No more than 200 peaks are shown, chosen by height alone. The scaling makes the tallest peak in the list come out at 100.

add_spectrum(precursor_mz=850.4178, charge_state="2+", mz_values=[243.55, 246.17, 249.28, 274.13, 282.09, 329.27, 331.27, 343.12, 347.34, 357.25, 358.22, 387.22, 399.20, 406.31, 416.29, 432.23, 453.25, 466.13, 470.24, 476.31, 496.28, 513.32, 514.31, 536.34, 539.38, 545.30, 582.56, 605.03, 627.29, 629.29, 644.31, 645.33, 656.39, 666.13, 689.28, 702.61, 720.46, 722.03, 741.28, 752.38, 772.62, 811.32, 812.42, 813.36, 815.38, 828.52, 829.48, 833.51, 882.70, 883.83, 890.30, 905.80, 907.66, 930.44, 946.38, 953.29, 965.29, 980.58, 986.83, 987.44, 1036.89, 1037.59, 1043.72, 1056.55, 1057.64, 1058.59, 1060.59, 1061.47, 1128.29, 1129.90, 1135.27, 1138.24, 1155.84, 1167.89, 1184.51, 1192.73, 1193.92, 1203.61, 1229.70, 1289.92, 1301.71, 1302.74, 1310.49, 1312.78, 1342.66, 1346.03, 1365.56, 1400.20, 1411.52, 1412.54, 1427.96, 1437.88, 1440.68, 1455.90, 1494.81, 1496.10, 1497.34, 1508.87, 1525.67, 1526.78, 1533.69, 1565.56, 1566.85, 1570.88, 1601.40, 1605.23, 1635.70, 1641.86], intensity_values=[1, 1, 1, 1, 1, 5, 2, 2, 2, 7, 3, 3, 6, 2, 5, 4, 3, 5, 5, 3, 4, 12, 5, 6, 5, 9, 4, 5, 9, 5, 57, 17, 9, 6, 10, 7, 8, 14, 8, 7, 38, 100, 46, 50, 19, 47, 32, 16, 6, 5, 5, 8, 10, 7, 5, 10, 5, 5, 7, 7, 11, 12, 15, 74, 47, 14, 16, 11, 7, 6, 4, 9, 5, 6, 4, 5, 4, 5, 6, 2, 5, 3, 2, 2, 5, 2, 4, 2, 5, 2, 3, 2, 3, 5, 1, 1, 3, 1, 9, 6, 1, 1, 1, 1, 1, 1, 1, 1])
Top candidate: [Carbamyl]-LLENMPMPWEQIR
ID confidence: high
Calculated mass: 1698.8222 Da; Share of listed intensity explained: 37%; Bond coverage: 9 of 12; Residues the ladder does not order: L2-E3, P8-W9, Q11-I12
What each peak is: [(416.29, "y3"), (496.28, "b4-NH3"), (513.32, "b4"), (514.31, "b4 M+1"), (545.30, "y4"), (627.29, "b5-NH3"), (644.31, "b5"), (645.33, "b5 M+1"), (741.28, "b6"), (772.62, "y12²⁺"), (828.52, "y6"), (829.48, "y6 M+1"), (1056.55, "y8"), (1057.64, "y8 M+1"), (1301.71, "y10"), (1302.74, "y10 M+1"), (1525.67, "b12")]

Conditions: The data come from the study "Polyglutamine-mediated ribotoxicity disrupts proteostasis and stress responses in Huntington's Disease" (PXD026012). The study covers Homo sapiens and Mus musculus. Conditions of this sample: method: CID, ion trap MS/MS peak list (MaxQuant). Proteins were subjected to digestion with trypsin. Low-resolution MS/MS; allow 0.5 m/z on fragment masses.